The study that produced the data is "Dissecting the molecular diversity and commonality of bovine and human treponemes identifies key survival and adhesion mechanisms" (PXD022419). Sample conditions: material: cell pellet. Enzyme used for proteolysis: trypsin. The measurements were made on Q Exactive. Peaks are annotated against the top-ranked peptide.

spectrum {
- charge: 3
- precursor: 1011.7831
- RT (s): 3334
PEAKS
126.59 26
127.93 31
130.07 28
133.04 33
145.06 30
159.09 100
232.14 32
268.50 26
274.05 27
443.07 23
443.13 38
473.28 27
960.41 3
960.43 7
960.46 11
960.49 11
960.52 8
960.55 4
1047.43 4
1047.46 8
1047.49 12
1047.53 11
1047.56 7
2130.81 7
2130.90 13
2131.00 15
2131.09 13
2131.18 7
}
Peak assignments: 232.14: y2; 473.28: y4; 960.46: y9; 1047.49: y10; 133.04: imm. C(cam); 159.09: imm. W
Interpretation: EVSVDKFENEGSWTC[Carbamidomethyl]SMSSDEGVIQGR
Estimated probability: 60%
Observed mass: 3032.327 Da